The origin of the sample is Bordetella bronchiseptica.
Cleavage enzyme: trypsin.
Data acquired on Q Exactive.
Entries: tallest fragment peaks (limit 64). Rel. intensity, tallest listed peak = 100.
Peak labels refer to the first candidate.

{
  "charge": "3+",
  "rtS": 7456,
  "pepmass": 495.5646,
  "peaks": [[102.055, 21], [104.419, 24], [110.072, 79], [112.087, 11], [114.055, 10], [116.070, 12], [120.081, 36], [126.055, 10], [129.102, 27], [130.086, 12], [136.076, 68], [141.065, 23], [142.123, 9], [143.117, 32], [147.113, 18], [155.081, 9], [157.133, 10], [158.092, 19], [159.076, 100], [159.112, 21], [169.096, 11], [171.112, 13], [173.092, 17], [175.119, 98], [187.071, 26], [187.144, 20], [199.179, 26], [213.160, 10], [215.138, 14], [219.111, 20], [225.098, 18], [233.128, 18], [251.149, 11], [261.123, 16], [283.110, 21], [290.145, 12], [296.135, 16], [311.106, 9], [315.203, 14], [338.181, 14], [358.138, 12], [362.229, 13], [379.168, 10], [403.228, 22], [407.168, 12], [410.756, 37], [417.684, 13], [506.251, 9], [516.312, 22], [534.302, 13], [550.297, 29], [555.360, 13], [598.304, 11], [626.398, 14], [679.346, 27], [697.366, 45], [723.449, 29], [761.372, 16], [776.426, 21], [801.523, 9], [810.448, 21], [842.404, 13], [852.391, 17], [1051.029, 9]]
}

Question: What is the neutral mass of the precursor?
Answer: 1483.672 Da. Working: subtract the proton mass 1.00728 from the m/z, then multiply by 3.

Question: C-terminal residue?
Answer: R (arginine).

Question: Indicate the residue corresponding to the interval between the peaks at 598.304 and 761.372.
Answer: Here the gap is 163.068, a match for tyrosine (Y) with its residue mass of 163.063.

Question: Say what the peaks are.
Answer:
102.055,Imm-E
110.072,Imm-H
112.087,Imm-R-NH3
136.076,Imm-Y
158.092,y1-NH3
159.076,a2
175.119,y1
187.071,b2
296.135,int(ASH)
338.181,y2
506.251,y7^2
534.302,y4-CH4SO
598.304,y4
697.366,y5-CH4SO
761.372,y5
810.448,y6-CH4SO

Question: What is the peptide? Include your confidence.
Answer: DAEASHLYM[Oxidation]LYR 0.98

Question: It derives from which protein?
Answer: Tryptophan--tRNA ligase (trpS, Q7WGI7), residues 240 to 251.

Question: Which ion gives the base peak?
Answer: The peak at m/z 159.076 is the ion a2, which here means the first 2 residues (DA), charge 1+, minus CO.

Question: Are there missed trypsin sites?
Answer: Zero missed sites.